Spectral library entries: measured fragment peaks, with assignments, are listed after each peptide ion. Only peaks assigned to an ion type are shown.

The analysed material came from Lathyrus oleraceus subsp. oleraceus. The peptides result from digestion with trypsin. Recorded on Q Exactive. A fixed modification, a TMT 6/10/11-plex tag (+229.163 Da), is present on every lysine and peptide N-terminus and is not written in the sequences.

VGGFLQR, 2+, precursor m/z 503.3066
112.09; 8.5 <imm R-NH3> | 120.08; 35.4 <imm F> | 158.09; 18.9 <y1-NH3> | 175.12; 71.5 <y1> | 230.17; 86.1 <intact tag> | 262.12; 21.1 <internal GGF> | 286.15; 19.6 <y2-NH3> | 301.24; 22.4 <a1>
329.24; 15.6 <b1> | 386.26; 11.2 <b2> | 443.28; 63.6 <b3> | 562.36; 67.3 <a4> | 590.35; 100.0 <b4> | 660.35; 8.3 <y6-NH3> | 675.44; 23.1 <a5> | 677.37; 41.2 <y6>
703.43; 28.8 <b5> | 1005.61; 99.9 <p>
Certainty: near certain, 99%

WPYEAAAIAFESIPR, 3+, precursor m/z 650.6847
120.08; 19.1 <imm F> | 157.13; 6.9 <internal AI-CO> | 175.12; 11.9 <y1> | 185.13; 5.1 <internal AI> | 191.12; 9.3 <internal AF-CO> | 219.11; 9.6 <internal AF> | 230.17; 28.2 <intact tag> | 249.12; 5.5 <internal FE-CO>
255.15; 27.0 <y2-NH3> | 272.17; 26.0 <y2> | 277.12; 8.5 <internal FE> | 346.14; 6.4 <internal YEA-H2O> | 364.15; 6.7 <internal YEA> | 388.25; 11.0 <a1> | 390.17; 5.5 <internal PYE> | 416.25; 42.3 <b1>
472.29; 25.3 <y4> | 485.31; 24.4 <a2> | 513.31; 11.0 <b2> | 601.33; 14.3 <y5> | 648.37; 19.4 <a3> | 676.37; 31.9 <b3> | 748.40; 28.9 <y6> | 777.41; 7.1 <a4>
805.41; 100.0 <b4> | 819.44; 38.8 <y7> | 876.45; 64.4 <b5> | 932.52; 9.6 <y8> | 947.48; 32.3 <b6> | 1003.56; 5.8 <y9> | 1018.52; 26.2 <b7>
Certainty: near certain, 99%

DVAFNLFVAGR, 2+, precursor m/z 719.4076
112.09; 4.7 <imm R-NH3> | 120.08; 46.5 <imm F> | 175.12; 23.2 <y1> | 230.17; 100.0 <intact tag> | 345.20; 22.9 <b1> | 444.27; 5.9 <b2> | 487.31; 4.8 <a3> | 515.30; 21.0 <b3>
662.37; 15.5 <b4> | 776.41; 38.7 <b5> | 889.50; 15.4 <b6> | 923.51; 5.7 <y8> | 994.55; 7.2 <y9> | 1093.61; 21.9 <y10> | 1437.81; 32.0 <p>
Certainty: near certain, 99%

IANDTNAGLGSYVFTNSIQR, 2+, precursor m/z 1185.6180
136.08; 6.4 <imm Y> | 175.12; 16.4 <y1> | 230.17; 100.0 <intact tag> | 286.15; 8.2 <y2-NH3> | 303.18; 3.9 <y2> | 315.26; 35.5 <a1> | 343.25; 43.7 <b1> | 386.30; 5.8 <a2>
414.29; 22.0 <b2> | 503.29; 5.8 <y4> | 528.33; 9.6 <b3> | 643.36; 50.3 <b4> | 718.39; 4.8 <y6> | 744.41; 6.5 <b5> | 858.45; 14.9 <b6> | 865.46; 5.4 <y7>
901.49; 4.2 <a7> | 929.49; 11.8 <b7> | 958.52; 4.1 <a8> | 986.51; 14.8 <b8> | 1099.60; 4.4 <b9> | 1271.63; 5.5 <y11> | 1441.75; 4.4 <y13> | 1512.79; 4.7 <y14>
Certainty: near certain, 99%